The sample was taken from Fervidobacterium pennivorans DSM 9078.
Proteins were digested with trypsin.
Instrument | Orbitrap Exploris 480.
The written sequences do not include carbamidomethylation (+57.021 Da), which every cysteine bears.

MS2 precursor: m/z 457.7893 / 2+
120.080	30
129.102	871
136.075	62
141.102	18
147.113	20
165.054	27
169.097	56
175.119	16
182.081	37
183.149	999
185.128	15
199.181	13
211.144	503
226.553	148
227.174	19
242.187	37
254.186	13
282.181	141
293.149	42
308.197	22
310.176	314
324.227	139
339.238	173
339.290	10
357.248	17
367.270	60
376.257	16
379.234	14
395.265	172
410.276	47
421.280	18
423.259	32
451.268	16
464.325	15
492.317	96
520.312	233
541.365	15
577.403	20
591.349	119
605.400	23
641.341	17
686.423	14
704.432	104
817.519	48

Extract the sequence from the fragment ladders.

The precursor at m/z 457.7893 with charge 2+ has a neutral mass of 913.564 Da.

In the y series, reading runs from the C-terminus and begins at water plus a proton (19.018):
y1 182.081: +163.063 = Y
y2 310.176: +128.095 = K
y3 423.259: +113.083 = L/I
y4 520.312: +97.053 = P
y5 591.349: +71.037 = A
y6 704.432: +113.083 = L/I
y7 817.519: +113.087 = L/I
Delta (MH+ - last y): 97.05 = P

b series, read from the N-terminus, beginning at a proton (1.007):
b2 211.144: +210.137 = a gap (could be L/I + P, in either order)
b3 324.227: +113.083 = L/I
b4 395.265: +71.038 = A
b5 492.317: +97.052 = P
b6 605.400: +113.083 = L/I
MH+ less water exceeds the last b ion by 291.16, corresponding to a gap (could be K + Y, in either order)

Calculated mass 913.564 Da; matched peptide PIIAPIKY. Caveat: nothing in these steps tells L from I.

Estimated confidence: 0.99
Marked peaks: {"183.149": "a2", "211.144": "b2", "310.176": "y2", "520.312": "y4", "339.238": "int. PIK", "395.265": "b4", "282.181": "int. IAP", "324.227": "b3", "591.349": "y5", "704.432": "y6", "492.317": "b5", "136.075": "Y immonium", "367.270": "a4", "169.097": "int. AP", "817.519": "y7", "410.276": "int. APIK", "293.149": "y2-NH3", "182.081": "y1", "242.187": "int. IK", "423.259": "y3", "605.400": "b6", "577.403": "a6", "227.174": "int. II", "141.102": "int. AP-CO", "464.325": "a5", "185.128": "int. IA", "199.181": "int. II-CO"}